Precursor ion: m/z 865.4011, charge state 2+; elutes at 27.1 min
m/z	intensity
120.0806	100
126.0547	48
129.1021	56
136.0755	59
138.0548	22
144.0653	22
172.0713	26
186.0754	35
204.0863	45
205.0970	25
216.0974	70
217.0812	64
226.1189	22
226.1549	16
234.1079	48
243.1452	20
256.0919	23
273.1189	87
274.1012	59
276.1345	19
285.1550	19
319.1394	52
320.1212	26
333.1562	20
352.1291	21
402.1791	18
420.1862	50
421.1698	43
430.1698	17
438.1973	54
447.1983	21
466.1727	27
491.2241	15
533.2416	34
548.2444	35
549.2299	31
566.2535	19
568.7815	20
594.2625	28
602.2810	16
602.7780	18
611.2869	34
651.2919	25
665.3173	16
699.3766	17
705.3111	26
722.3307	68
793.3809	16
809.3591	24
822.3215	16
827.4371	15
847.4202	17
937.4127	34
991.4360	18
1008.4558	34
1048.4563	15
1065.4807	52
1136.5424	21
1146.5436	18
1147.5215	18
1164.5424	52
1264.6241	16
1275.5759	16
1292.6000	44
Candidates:
#1 MGYNKGASQAGVGAFGNT, probability 0.99
Theoretical neutral mass: 1728.7890 Da
Intensity explained: 78%
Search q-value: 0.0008
Protein: Calponin (LOC103513027, A0A1S3D7F8)
Protein's organism: Diaphorina citri
Peak assignments:
- immonium F, 120.0806
- immonium Y, 136.0755
- internal-GN, 172.0713
- internal-FG, 205.0970
- y2-H2O, 216.0974
- y2-NH3, 217.0812
- y2, 234.1079
- internal-NK, 243.1452
- y3-H2O, 273.1189
- y3-NH3, 274.1012
- internal-GAF, 276.1345
- internal-AGVG, 285.1550
- internal-FGN, 319.1394
- internal-GAFG, 333.1562
- b3, 352.1291
- y4-H2O, 420.1862
- y4-NH3, 421.1698
- y4, 438.1973
- b4, 466.1727
- y5-H2O, 491.2241
- b11++, 533.2416
- y6-H2O, 548.2444
- y6-NH3, 549.2299
- y6, 566.2535
- b5, 594.2625
- b13-H2O++, 602.2810
- b13-NH3++, 602.7780
- b13++, 611.2869
- b6, 651.2919
- y7, 665.3173
- b7-NH3, 705.3111
- b7, 722.3307
- y9, 793.3809
- b8, 809.3591
- b9, 937.4127
- b10-NH3, 991.4360
- b10, 1008.4558
- b11-NH3, 1048.4563
- b11, 1065.4807
- y13, 1136.5424
- b12-H2O, 1146.5436
- b12-NH3, 1147.5215
- b12, 1164.5424
- y14, 1264.6241
- b14-NH3, 1275.5759
- b14, 1292.6000

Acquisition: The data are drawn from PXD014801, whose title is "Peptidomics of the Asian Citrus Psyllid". Sample: Diaphorina citri. The study develops methods to extract endogenous peptides from the Asian citrus psyllid, the insect vector of the bacteria causing Huanglongbing, and describes its native peptidome with a focus on candidate neuropeptides. Phenol, chloroform/methanol and TCA/acetone extraction methods were compared. These are peptides measured without any protease digest. What were the spectra measured on? Orbitrap Fusion Lumos.